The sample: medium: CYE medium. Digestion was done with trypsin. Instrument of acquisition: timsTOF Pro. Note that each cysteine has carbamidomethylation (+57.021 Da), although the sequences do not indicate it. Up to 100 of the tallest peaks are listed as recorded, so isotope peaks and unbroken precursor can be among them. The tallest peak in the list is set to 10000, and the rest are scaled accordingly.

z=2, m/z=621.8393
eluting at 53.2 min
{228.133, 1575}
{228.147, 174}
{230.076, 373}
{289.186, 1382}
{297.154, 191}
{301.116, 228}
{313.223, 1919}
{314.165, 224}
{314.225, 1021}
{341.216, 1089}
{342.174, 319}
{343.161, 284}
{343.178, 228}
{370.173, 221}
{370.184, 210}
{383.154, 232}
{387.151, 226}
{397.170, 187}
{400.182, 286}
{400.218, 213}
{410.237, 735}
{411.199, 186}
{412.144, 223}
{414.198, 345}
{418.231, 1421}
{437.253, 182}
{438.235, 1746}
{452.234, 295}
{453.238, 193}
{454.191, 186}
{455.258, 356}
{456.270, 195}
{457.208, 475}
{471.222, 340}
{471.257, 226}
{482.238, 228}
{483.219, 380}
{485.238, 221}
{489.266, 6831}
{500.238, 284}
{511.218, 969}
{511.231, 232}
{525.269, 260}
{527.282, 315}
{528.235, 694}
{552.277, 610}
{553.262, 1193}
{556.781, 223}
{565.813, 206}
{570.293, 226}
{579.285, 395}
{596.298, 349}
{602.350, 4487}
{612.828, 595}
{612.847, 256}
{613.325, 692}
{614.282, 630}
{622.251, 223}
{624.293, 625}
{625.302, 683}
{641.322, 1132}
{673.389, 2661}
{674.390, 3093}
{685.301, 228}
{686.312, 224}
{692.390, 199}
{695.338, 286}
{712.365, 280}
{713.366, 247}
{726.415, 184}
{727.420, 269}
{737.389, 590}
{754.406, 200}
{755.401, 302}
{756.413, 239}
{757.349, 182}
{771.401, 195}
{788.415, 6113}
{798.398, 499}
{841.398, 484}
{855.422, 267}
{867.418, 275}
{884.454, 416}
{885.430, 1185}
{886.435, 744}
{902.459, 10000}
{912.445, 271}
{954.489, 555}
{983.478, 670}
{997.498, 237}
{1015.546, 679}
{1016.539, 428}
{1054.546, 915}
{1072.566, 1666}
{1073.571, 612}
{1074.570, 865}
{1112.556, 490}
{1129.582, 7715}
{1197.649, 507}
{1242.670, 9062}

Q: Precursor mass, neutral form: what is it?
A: Result 1241.664 Da; calc: (m/z − 1.00728) × 2.

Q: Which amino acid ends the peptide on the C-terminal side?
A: That is lysine (K).

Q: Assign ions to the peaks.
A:
mz,ion
289.19,y3 +AAK
418.23,y4 +E
489.27,y5 +A
602.35,y6 +I
673.39,y7 +A
788.42,y8 +D
902.46,y9 +N
1015.55,y10 +L
1072.57,y11 +G
1129.58,y12 +G
228.13,b3 +IGG
341.22,b4 +L
455.26,b5 +N
570.29,b6 +D
641.32,b7 +A
754.41,b8 +I
954.49,b10 +AE
400.22,y4-H2O
471.26,y5-H2O
884.45,y9-H2O
885.43,y9-NH3
1054.55,y11-H2O
1112.56,y12-NH3
556.78,y12-NH3++
437.25,b5-H2O
438.24,b5-NH3
552.28,b6-H2O
553.26,b6-NH3
624.29,b7-NH3
737.39,b8-NH3
313.22,a4
726.42,a8
612.83,p-H2O++
613.33,p-NH3++
1242.67,p
230.08,int(ND)
301.12,int(NDA)
342.17,int(GGLN)
343.16,int(LND)
400.18,int(GLND)
414.20,int(LNDA)
886.44,y9-NH3 isotope
1073.57,y11 isotope

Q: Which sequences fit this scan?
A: {"IGGLNDAIAEAAK": "99%"}

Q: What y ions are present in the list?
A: y3, y4, y5, y6, y7, y8, y9, y10, y11 and y12.

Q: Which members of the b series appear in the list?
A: b3, b4, b5, b6, b7, b8 and b10.

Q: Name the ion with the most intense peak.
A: The peak at m/z 902.459 is the ion y9, which here means the last 9 residues (NDAIAEAAK), charge 1+.